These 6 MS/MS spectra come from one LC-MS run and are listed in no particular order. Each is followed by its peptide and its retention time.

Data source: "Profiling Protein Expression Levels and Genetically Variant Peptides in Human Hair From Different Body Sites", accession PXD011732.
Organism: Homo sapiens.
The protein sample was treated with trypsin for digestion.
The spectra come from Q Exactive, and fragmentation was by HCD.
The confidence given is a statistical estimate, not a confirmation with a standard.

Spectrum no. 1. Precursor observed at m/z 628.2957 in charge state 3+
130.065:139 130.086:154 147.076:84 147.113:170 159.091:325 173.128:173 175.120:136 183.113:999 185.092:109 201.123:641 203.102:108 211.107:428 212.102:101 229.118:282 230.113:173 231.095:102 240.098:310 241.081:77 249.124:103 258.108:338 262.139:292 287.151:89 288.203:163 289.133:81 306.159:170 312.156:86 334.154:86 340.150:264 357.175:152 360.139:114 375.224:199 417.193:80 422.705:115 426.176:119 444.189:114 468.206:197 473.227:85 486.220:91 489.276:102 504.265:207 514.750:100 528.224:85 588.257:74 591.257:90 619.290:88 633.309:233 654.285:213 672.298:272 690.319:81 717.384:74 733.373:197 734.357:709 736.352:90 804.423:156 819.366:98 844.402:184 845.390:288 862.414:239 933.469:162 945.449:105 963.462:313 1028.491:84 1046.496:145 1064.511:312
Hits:
* EVEQWFTTQTEELN[+0.9840]K (0.99)
Peak annotations:
130.065 139 n/a
130.086 154 y1-NH3+
147.076 84 n/a
147.113 170 y1+
159.091 325 immonium W
173.128 173 n/a
175.120 136 n/a
183.113 999 n/a
185.092 109 int. TT-H2O
201.123 641 a2+
203.102 108 int. TT
211.107 428 b2-H2O+
212.102 101 int. TQ-H2O
229.118 282 b2+
230.113 173 int. TQ
231.095 102 int. TE
240.098 310 int. EQ-H2O
241.081 77 n/a
249.124 103 int. FT
258.108 338 int. EQ
262.139 292 y2+
287.151 89 n/a
288.203 163 n/a
289.133 81 n/a
306.159 170 int. WF-CO
312.156 86 n/a
334.154 86 int. WF
340.150 264 b3-H2O+
357.175 152 int. VEQ
360.139 114 int. TEE
375.224 199 y3+
417.193 80 n/a
422.705 115 y7-H2O++
426.176 119 int. EQW-H2O
444.189 114 int. EQW
468.206 197 b4-H2O+
473.227 85 y8-H2O++
486.220 91 b4+
489.276 102 n/a
504.265 207 y4+
514.750 100 n/a
528.224 85 n/a
588.257 74 n/a
591.257 90 int. EQWF
619.290 88 n/a
633.309 233 y5+
654.285 213 b5-H2O+
672.298 272 b5+
690.319 81 n/a
717.384 74 n/a
733.373 197 n/a
734.357 709 y6+
736.352 90 n/a
804.423 156 n/a
819.366 98 b6+
844.402 184 y7-H2O+
845.390 288 y7-NH3+
862.414 239 y7+
933.469 162 n/a
945.449 105 y8-H2O+
963.462 313 y8+
1028.491 84 n/a
1046.496 145 y9-H2O+
1064.511 312 y9+
RT: 79.7 min

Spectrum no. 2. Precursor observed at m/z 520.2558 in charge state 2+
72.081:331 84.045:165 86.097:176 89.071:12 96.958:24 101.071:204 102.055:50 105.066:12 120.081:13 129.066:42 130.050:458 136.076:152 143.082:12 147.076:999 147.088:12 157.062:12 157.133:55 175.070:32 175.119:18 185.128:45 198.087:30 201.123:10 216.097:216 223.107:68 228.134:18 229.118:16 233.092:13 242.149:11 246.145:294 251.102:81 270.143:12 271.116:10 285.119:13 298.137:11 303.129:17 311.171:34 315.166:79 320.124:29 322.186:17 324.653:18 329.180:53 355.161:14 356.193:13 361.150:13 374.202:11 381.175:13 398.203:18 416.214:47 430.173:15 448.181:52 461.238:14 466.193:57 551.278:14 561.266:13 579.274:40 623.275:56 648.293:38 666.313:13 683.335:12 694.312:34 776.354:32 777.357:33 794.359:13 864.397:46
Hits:
* YSSQLSQVQ (0.99)
Peak annotations:
72.081 331 immonium V
84.045 165 immonium Q-NH3
86.097 176 immonium L/I
89.071 12 n/a
96.958 24 n/a
101.071 204 immonium Q
102.055 50 n/a
105.066 12 n/a
120.081 13 n/a
129.066 42 y1-H2O+
130.050 458 y1-NH3+
136.076 152 immonium Y
143.082 12 n/a
147.076 999 y1+
147.088 12 n/a
157.062 12 int. SS-H2O
157.133 55 n/a
175.070 32 int. SS
175.119 18 n/a
185.128 45 n/a
198.087 30 int. SQ-H2O
201.123 10 int. LS
216.097 216 int. SQ
223.107 68 a2+
228.134 18 y2-H2O+
229.118 16 y2-NH3+
233.092 13 b2-H2O+
242.149 11 int. QL
246.145 294 y2+
251.102 81 b2+
270.143 12 n/a
271.116 10 n/a
285.119 13 int. SSQ-H2O
298.137 11 n/a
303.129 17 int. SSQ
311.171 34 int. SQL-H2O
315.166 79 int. SQV
320.124 29 b3-H2O+
322.186 17 n/a
324.653 18 n/a
329.180 53 int. SQL
355.161 14 n/a
356.193 13 y3-H2O+
361.150 13 n/a
374.202 11 y3+
381.175 13 n/a
398.203 18 n/a
416.214 47 int. SSQL
430.173 15 n/a
448.181 52 b4-H2O+
461.238 14 y4+
466.193 57 b4+
551.278 14 a5+
561.266 13 b5-H2O+
579.274 40 b5+
623.275 56 n/a
648.293 38 b6-H2O+
666.313 13 b6+
683.335 12 n/a
694.312 34 n/a
776.354 32 b7-H2O+
777.357 33 n/a
794.359 13 b7+
864.397 46 n/a
RT: 37.7 min

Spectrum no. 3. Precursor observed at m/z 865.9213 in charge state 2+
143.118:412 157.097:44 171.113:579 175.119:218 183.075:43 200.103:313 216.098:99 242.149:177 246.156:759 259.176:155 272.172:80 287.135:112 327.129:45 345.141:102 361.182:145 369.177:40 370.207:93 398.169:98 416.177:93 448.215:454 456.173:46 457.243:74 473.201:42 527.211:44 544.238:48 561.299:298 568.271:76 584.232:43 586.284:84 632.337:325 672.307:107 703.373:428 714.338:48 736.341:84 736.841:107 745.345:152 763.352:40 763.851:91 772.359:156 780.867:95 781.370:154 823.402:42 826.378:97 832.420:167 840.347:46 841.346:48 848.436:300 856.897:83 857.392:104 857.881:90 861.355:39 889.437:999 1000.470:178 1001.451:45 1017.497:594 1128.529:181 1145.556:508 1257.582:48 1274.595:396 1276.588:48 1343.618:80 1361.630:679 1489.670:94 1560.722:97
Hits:
* AVAQSEQQGEAALSDAR (0.99)
Peak annotations:
143.118 412 a2+
157.097 44 n/a
171.113 579 b2+
175.119 218 y1+
183.075 43 n/a
200.103 313 int. AQ
216.098 99 int. QS
242.149 177 b3+
246.156 759 y2+
259.176 155 n/a
272.172 80 n/a
287.135 112 int. AQS
327.129 45 int. QSE-H2O
345.141 102 int. QSE
361.182 145 y3+
369.177 40 n/a
370.207 93 b4+
398.169 98 n/a
416.177 93 int. AQSE
448.215 454 y4+
456.173 46 n/a
457.243 74 b5+
473.201 42 int. QSEQ
527.211 44 n/a
544.238 48 n/a
561.299 298 y5+
568.271 76 b6-H2O+
584.232 43 n/a
586.284 84 b6+
632.337 325 y6+
672.307 107 y13-H2O++
703.373 428 y7+
714.338 48 b7+
736.341 84 y14-H2O++
736.841 107 y14-NH3++
745.345 152 y14++
763.352 40 n/a
763.851 91 n/a
772.359 156 y15-NH3++
780.867 95 y15++
781.370 154 y15++ isotope
823.402 42 n/a
826.378 97 n/a
832.420 167 y8+
840.347 46 n/a
841.346 48 n/a
848.436 300 n/a
856.897 83 n/a
857.392 104 n/a
857.881 90 n/a
861.355 39 n/a
889.437 999 y9+
1000.470 178 y10-NH3+
1001.451 45 n/a
1017.497 594 y10+
1128.529 181 y11-NH3+
1145.556 508 y11+
1257.582 48 y12-NH3+
1274.595 396 y12+
1276.588 48 n/a
1343.618 80 y13-H2O+
1361.630 679 y13+
1489.670 94 n/a
1560.722 97 y15+
RT: 43.5 min

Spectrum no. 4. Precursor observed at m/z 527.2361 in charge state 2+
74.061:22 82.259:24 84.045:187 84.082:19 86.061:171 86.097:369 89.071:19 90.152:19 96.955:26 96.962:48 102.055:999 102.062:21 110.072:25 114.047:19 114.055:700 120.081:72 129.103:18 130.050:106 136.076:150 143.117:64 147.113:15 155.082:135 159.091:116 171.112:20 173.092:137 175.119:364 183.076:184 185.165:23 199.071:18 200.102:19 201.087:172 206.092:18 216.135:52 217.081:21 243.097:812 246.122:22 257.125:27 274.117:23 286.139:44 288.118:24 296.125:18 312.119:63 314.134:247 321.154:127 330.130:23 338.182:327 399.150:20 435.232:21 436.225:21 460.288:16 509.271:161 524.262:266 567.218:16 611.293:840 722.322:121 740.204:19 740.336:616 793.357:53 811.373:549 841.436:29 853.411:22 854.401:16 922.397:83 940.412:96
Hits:
* [+42.0106]-AEAESWYR (0.85)
Peak annotations:
74.061 22 n/a
82.259 24 n/a
84.045 187 immonium E-H2O
84.082 19 n/a
86.061 171 a1+
86.097 369 n/a
89.071 19 n/a
90.152 19 n/a
96.955 26 n/a
96.962 48 n/a
102.055 999 immonium E
102.062 21 n/a
110.072 25 n/a
114.047 19 n/a
114.055 700 b1+
120.081 72 n/a
129.103 18 n/a
130.050 106 n/a
136.076 150 immonium Y
143.117 64 n/a
147.113 15 n/a
155.082 135 n/a
159.091 116 immonium W
171.112 20 n/a
173.092 137 int. EA-CO
175.119 364 y1+
183.076 184 int. EA-H2O
185.165 23 n/a
199.071 18 int. ES-H2O
200.102 19 n/a
201.087 172 int. EA
206.092 18 n/a
216.135 52 n/a
217.081 21 int. ES
243.097 812 b2+
246.122 22 int. SW-CO
257.125 27 n/a
274.117 23 int. SW
286.139 44 a3+
288.118 24 int. AES
296.125 18 b3-H2O+
312.119 63 int. EAE-H2O
314.134 247 b3+
321.154 127 y2-NH3+
330.130 23 int. EAE
338.182 327 y2+
399.150 20 n/a
435.232 21 n/a
436.225 21 n/a
460.288 16 n/a
509.271 161 n/a
524.262 266 y3+
567.218 16 n/a
611.293 840 y4+
722.322 121 y5-H2O+
740.204 19 n/a
740.336 616 y5+
793.357 53 y6-H2O+
811.373 549 y6+
841.436 29 n/a
853.411 22 n/a
854.401 16 n/a
922.397 83 y7-H2O+
940.412 96 y7+
RT: 60.7 min

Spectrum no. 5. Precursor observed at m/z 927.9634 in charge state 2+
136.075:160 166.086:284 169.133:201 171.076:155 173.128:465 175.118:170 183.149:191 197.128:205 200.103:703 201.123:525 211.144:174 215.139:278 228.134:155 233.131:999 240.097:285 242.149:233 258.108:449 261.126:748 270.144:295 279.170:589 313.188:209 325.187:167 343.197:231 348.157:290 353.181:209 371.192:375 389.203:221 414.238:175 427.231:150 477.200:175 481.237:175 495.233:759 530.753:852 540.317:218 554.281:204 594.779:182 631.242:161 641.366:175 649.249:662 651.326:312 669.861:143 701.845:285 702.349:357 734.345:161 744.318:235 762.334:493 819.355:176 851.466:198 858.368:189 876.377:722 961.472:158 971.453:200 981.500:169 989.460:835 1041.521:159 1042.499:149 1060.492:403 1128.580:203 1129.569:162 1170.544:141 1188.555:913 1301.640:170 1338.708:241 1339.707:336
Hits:
* M[+15.9949]ISEGDIGGIAQITSSLF (0.99)
Peak annotations:
136.075 160 n/a
166.086 284 y1+
169.133 201 n/a
171.076 155 n/a
173.128 465 int. IS-CO
175.118 170 n/a
183.149 191 n/a
197.128 205 b2-CH4SO+
200.103 703 int. AQ
201.123 525 int. IS
211.144 174 n/a
215.139 278 int. IT
228.134 155 int. IGG
233.131 999 a2+
240.097 285 n/a
242.149 233 int. QI
258.108 449 n/a
261.126 748 b2+
270.144 295 n/a
279.170 589 y2+
313.188 209 int. IAQ
325.187 167 int. QIT-H2O
343.197 231 int. QIT
348.157 290 b3+
353.181 209 n/a
371.192 375 n/a
389.203 221 int. ITSS
414.238 175 int. AQIT
427.231 150 n/a
477.200 175 b4+
481.237 175 n/a
495.233 759 n/a
530.753 852 n/a
540.317 218 n/a
554.281 204 y5+
594.779 182 n/a
631.242 161 b6-H2O+
641.366 175 n/a
649.249 662 b6+
651.326 312 n/a
669.861 143 n/a
701.845 285 n/a
702.349 357 n/a
734.345 161 n/a
744.318 235 b7-H2O+
762.334 493 b7+
819.355 176 b8+
851.466 198 n/a
858.368 189 b9-H2O+
876.377 722 b9+
961.472 158 n/a
971.453 200 b10-H2O+
981.500 169 n/a
989.460 835 b10+
1041.521 159 n/a
1042.499 149 n/a
1060.492 403 b11+
1128.580 203 n/a
1129.569 162 n/a
1170.544 141 b12-H2O+
1188.555 913 b12+
1301.640 170 b13+
1338.708 241 n/a
1339.707 336 n/a
RT: 119.1 min

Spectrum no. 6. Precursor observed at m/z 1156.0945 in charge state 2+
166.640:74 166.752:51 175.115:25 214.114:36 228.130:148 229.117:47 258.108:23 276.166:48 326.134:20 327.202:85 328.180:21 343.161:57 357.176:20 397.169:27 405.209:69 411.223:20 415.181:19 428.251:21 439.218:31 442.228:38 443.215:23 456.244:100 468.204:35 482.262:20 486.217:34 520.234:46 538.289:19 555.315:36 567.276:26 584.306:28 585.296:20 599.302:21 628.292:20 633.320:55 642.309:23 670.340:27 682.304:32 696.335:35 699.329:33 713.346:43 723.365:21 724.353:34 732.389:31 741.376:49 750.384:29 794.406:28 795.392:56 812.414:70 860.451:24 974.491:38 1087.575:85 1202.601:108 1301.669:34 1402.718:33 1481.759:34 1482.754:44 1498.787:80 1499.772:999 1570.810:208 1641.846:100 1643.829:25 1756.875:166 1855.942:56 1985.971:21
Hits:
* LNVEVDAAPTVDLNQVLN[+0.9840]ETR (0.99)
Peak annotations:
166.640 74 n/a
166.752 51 n/a
175.115 25 n/a
214.114 36 n/a
228.130 148 n/a
229.117 47 int. VE
258.108 23 int. DAA
276.166 48 y2+
326.134 20 n/a
327.202 85 b3+
328.180 21 n/a
343.161 57 int. NVE
357.176 20 int. VDAA
397.169 27 n/a
405.209 69 y3+
411.223 20 n/a
415.181 19 int. EVDA
428.251 21 a4+
439.218 31 b4-NH3+
442.228 38 int. NVEV
443.215 23 int. VEVD
456.244 100 b4+
468.204 35 n/a
482.262 20 n/a
486.217 34 n/a
520.234 46 y4+
538.289 19 b5-NH3+
555.315 36 b5+
567.276 26 n/a
584.306 28 n/a
585.296 20 n/a
599.302 21 n/a
628.292 20 n/a
633.320 55 y5+
642.309 23 n/a
670.340 27 b6+
682.304 32 n/a
696.335 35 n/a
699.329 33 n/a
713.346 43 n/a
723.365 21 b7-H2O+
724.353 34 b7-NH3+
732.389 31 y6+
741.376 49 b7+
750.384 29 y13++
794.406 28 b8-H2O+
795.392 56 b8-NH3+
812.414 70 b8+
860.451 24 y7+
974.491 38 y8+
1087.575 85 y9+
1202.601 108 y10+
1301.669 34 y11+
1402.718 33 y12+
1481.759 34 y13-H2O+
1482.754 44 y13-NH3+
1498.787 80 n/a
1499.772 999 y13+
1570.810 208 y14+
1641.846 100 y15+
1643.829 25 n/a
1756.875 166 y16+
1855.942 56 y17+
1985.971 21 n/a
RT: 94.4 min